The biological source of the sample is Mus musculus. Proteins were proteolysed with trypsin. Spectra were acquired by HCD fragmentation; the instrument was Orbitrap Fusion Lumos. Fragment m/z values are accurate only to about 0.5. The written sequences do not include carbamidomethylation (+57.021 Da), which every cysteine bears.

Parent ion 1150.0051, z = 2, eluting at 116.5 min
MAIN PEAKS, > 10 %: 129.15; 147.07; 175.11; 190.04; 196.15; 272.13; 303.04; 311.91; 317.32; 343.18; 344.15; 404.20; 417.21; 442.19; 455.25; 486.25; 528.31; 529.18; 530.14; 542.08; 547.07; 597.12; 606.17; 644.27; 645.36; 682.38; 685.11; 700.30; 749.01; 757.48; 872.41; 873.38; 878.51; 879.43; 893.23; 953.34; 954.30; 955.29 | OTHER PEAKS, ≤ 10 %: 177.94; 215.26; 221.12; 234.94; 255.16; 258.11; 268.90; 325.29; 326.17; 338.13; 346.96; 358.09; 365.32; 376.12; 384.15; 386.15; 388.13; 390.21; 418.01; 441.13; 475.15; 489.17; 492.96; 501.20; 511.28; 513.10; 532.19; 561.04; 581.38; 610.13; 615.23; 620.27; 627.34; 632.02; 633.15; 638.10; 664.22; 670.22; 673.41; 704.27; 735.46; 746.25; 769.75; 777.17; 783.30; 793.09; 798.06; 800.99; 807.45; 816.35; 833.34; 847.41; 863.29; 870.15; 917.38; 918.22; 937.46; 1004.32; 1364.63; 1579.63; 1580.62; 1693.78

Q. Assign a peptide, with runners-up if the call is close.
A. [+42.0106]-M[+15.9949]LTDSGGGGTSFEEDLDSVAPR (0.99)

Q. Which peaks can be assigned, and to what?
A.
175.11 → y1
272.13 → y2
343.18 → y3
442.19 → y4
529.18 → y5
644.27 → y6
757.48 → y7
872.41 → y8
1364.63 → y12
1579.63 → y15
1693.78 → y17
847.41 → y17++
190.04 → b1
303.04 → b2
404.20 → b3
606.17 → b5
777.17 → b8
255.16 → y2-NH3
511.28 → y5-H2O
627.34 → y6-NH3
386.15 → b3-H2O
501.20 → b4-H2O
645.36 → b6-H2O
816.35 → b9-H2O
917.38 → b10-H2O
1004.32 → b11-H2O
376.12 → a3
530.14 → y5 iso1
1580.62 → y15 iso1

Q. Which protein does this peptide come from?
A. Ankyrin repeat and KH domain containing 1 (Ankhd1, E9PUR0), residues 1 to 22.

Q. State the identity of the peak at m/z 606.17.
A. For m/z 606.17, the assignment is b5: the first 5 residues (MLTDS), charge 1+.

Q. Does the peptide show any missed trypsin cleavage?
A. Count: 0.